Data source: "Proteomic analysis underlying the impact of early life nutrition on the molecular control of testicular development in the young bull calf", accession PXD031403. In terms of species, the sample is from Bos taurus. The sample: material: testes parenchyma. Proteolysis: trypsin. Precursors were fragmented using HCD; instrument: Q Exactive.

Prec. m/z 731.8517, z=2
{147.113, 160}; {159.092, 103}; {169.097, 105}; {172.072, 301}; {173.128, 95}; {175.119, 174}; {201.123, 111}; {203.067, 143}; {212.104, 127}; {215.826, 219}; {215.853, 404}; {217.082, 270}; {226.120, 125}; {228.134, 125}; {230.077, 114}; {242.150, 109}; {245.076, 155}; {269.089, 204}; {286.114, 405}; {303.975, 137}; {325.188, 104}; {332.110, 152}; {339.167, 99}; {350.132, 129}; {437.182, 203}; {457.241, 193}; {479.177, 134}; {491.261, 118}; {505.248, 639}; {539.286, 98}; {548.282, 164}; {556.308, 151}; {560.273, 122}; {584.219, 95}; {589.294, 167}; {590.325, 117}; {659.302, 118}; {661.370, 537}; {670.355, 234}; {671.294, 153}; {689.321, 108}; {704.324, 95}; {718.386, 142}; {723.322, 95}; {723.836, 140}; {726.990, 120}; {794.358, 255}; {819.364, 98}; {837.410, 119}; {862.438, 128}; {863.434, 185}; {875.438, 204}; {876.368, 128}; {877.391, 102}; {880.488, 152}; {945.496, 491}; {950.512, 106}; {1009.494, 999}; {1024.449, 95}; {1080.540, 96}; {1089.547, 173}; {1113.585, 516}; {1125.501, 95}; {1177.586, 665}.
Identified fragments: {"y1 +R": 175.12, "y4 +M(+15.99)WY": 671.29, "y7 +PQI": 1009.49, "y7++": 505.25, "y8 +A": 1080.54, "y9 +P": 1177.59, "y9++": 589.29, "b2 +NG": 172.07, "b3 +N": 286.11, "b10": 1125.50, "y7-CH4SO": 945.50, "y9-CH4SO": 1113.59, "b3-NH3": 269.09, "b5-NH3": 437.18, "b9-CH4SO": 875.44, "W immonium": 159.09}
Ranking: {"NGNPAPQIM(+15.99)WYR": 0.99}
Modified residues: oxidation on M9 | Elemental formula: C65H95N19O18S | Calculated monoisotopic mass: 1461.6823 Da | Precursor mass error: +4.5 ppm | Explained intensity: 43% | Cleavages seen: 7 of 11 | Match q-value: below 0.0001 | Protein: Basal cell adhesion molecule (BCAM, Q9MZ08) | Position in protein: 176-187 | Protein's organism: Bos taurus | Neutral mass: 1461.689 Da | Residues whose order the peaks leave open: N1-G2, P6-I8, M9-W10